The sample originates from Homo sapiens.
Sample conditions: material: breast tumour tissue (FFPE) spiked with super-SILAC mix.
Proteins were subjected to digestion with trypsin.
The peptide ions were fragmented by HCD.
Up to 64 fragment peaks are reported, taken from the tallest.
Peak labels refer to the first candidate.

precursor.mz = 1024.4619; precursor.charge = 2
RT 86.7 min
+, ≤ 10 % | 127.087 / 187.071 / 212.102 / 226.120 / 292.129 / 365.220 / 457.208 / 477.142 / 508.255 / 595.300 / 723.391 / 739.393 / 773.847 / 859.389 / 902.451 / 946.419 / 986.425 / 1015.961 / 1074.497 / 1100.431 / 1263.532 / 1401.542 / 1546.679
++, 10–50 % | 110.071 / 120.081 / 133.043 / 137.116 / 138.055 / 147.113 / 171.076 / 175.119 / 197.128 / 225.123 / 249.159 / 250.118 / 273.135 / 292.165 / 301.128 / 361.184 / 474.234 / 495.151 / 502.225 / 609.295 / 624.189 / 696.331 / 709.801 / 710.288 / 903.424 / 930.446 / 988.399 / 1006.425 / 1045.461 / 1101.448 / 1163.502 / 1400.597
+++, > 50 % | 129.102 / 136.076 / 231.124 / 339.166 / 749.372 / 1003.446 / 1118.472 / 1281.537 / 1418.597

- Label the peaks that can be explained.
  110.071	imm. H
120.081	imm. F
136.076	imm. Y
175.119	y1
187.071	internal GE
197.128	a2
225.123	b2
273.135	internal HY-CO
292.165	internal YK
301.128	internal HY
339.166	b3
361.184	y3
474.234	a4
502.225	b4
508.255	y4
609.295	y5
696.331	y6
709.801	y12++
749.372	b6-H2O
773.847	y13++
859.389	y7
902.451	a7
930.446	b7
946.419	y8
986.425	y9-NH3
1003.446	y9
1045.461	b8
1101.448	y10-NH3
1118.472	y10
1263.532	y11-H2O
1281.537	y11
1400.597	y12-H2O
1418.597	y12
1546.679	y13

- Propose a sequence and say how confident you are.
  - [Gln->pyro-Glu]-QLNYKHYDGSYSTFGER: confident

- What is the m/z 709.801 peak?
  At m/z 709.801 the ion is y12++, which denotes the last 12 residues (HYDGSYSTFGER), charge 2+.

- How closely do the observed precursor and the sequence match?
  +1.0 ppm, based on a calculated m/z of 1024.4609.

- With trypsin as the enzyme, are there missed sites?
  1, located after K5.

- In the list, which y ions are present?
  y1, y3, y4, y5, y6, y7, y8, y9, y10, y11, y12 and y13.